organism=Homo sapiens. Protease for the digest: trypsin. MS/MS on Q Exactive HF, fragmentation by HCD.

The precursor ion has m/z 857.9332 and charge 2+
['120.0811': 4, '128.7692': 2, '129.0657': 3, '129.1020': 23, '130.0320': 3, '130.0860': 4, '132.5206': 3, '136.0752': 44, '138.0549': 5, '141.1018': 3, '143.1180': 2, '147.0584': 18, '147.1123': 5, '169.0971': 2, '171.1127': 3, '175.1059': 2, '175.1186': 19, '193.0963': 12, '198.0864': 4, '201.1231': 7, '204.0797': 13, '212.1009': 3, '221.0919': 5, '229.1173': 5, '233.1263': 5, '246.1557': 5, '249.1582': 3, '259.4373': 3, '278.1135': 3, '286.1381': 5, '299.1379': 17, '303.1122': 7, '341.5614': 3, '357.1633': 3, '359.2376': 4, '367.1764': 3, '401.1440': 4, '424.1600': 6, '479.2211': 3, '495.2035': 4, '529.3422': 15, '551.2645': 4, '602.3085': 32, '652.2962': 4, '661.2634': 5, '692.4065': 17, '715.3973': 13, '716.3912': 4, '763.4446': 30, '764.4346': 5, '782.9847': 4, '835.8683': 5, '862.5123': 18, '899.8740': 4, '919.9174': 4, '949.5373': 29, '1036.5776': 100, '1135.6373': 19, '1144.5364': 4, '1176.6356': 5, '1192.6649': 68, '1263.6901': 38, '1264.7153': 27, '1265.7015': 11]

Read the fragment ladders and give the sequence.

Precursor record: m/z 857.9332 | charge 2+ | neutral mass 1713.852 Da.

y ions read from the C-terminal end; the starting point is water plus a proton (19.018):
y1 175.1186: +156.1008 = R
y2 246.1557: +71.0371 = A
y3 359.2376: +113.0819 = L/I
y5 529.3422: +170.1046 = a gap consistent with A + V, or G + L/I
y6 692.4065: +163.0643 = Y
y7 763.4446: +71.0381 = A
y8 862.5123: +99.0677 = V
y9 949.5373: +87.0250 = S
y10 1036.5776: +87.0403 = S
y11 1135.6373: +99.0597 = V
y12 1192.6649: +57.0276 = G
y13 1263.6901: +71.0252 = A
From the last y ion to the whole peptide (MH+): 451.17 = residues not identified by this step

b ions in order from the N-terminus, measured from a proton (1.007):
b2 221.0919: +220.0846 = a gap consistent with G + Y
b3 278.1135: +57.0216 = G

Between the cleavages of b 278.1135 and y 1263.6901, by the precursor mass: 174.06 = C(+71.04)

Result: {220.0846}GC(pam)AGVSSVAY{170.1046}LAR, incomplete where a mass is shown. Each L may be isoleucine.

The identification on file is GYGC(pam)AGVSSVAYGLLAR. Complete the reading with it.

GY weighs 220.085, for the gap of 220.0846.
GL weighs 170.106, for the gap of 170.1046.
Peptide mass: 1713.851 Da (calculated).

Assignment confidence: firm
Assigned peaks: internal-AG 129.0657, imm(Y) 136.0752, internal-VA-CO 143.1180, internal-VA 171.1127, y1 175.1186, a2 193.0963, b2 221.0919, y2 246.1557, b3 278.1135, internal-GC(pam)A 303.1122, y3 359.2376, y5 529.3422, y6 692.4065, y7 763.4446, y8 862.5123, y9 949.5373, y10 1036.5776, y11 1135.6373, y12 1192.6649, y13 1263.6901